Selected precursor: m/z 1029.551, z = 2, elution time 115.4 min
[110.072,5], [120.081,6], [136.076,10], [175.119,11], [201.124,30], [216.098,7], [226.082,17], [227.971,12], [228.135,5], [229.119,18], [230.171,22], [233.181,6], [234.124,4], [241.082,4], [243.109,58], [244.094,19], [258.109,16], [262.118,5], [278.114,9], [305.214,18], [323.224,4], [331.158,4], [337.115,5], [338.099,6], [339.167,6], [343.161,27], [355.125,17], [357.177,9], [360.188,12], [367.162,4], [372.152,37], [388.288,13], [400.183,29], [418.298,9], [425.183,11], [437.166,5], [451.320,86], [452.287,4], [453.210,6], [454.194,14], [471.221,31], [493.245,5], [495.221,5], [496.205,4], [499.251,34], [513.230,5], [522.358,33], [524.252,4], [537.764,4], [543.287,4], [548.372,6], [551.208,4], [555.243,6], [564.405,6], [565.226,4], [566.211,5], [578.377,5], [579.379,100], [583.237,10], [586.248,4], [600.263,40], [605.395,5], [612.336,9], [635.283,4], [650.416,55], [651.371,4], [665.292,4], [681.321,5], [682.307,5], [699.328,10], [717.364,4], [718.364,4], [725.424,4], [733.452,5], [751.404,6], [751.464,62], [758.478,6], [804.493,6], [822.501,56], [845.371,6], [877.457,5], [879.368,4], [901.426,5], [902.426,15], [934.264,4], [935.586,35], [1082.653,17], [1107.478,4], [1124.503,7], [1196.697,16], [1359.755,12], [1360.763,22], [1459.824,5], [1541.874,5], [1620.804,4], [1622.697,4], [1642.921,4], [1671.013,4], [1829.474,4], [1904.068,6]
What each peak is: imm F 120.081 | imm Y 136.076 | a2 201.124 | internal IN 228.135 | b2 229.119 | internal NF-CO 234.124 | internal NQ 243.109 | internal QE 258.109 | internal NF 262.118 | internal YN 278.114 | intact tag 305.214 | internal QEV-H2O 339.167 | b3 343.161 | internal QEV 357.177 | internal NQE 372.152 | internal YNF 425.183 | y1 451.320 | b4-H2O 453.210 | b4-NH3 454.194 | b4 471.221 | y2 522.358 | internal VYNF 524.252 | y3 579.379 | b5-NH3 583.237 | b5 600.263 | y4 650.416 | b6-H2O 681.321 | b6-NH3 682.307 | b6 699.328 | y5-H2O 733.452 | y5 751.464 | y6-H2O 804.493 | y6 822.501 | b7-NH3 845.371 | y7 935.586 | y8 1082.653 | y9 1196.697 | y10 1359.755
Possible peptides:
#1 DINQEVYNFLATAGAK(tmtpro), 0.99
Mods: a TMTpro tag on K16
Chemical formula: C86[13C]7H145N21[15N]2O29
Share of listed intensity explained: 65%
Bonds covered: 14 of 15
Neutral mass: 2057.087 Da
Residues the ladder does not order: D1-I2

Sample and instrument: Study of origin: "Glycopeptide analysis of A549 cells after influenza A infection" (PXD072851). Experimental condition: organism: Homo sapiens; influenza A virus; strain: A549; material: cells; fraction: F14. Protease: trypsin. The data were collected using HCD fragmentation.